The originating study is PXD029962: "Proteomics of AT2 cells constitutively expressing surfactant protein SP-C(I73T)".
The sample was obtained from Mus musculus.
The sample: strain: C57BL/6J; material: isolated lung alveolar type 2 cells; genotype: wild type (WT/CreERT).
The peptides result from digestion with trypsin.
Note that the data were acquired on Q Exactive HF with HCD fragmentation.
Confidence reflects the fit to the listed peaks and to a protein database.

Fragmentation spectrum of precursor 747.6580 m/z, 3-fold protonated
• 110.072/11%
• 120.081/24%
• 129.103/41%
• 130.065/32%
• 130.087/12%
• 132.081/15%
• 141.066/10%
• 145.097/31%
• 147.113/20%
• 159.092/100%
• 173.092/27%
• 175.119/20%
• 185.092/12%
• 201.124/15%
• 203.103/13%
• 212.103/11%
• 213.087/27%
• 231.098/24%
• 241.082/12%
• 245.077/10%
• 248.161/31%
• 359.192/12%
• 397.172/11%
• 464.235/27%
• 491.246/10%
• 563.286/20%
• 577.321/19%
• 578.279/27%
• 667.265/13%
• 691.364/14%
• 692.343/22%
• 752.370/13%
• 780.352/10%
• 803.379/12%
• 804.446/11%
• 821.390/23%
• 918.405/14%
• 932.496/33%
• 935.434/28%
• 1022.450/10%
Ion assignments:
129.103	y1-H2O
130.087	y1-NH3
145.097	a2
147.113	y1
159.092	immonium W
173.092	b2
201.124	int LS
203.103	int TE-CO
213.087	int TE-H2O
231.098	int TE
245.077	int ED
248.161	y2
359.192	y3-H2O
464.235	y4
577.321	y5
692.343	y6
803.379	y7-H2O
821.390	y7
918.405	y8-NH3
935.434	y8
Sequences that fit: {"TATEEWGTEDWNEDLSETK": "90%"}
Modified residues: none; Explained intensity: 61%; Backbone bonds with an ion: 8 of 18; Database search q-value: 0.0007; Observed mass: 2239.952 Da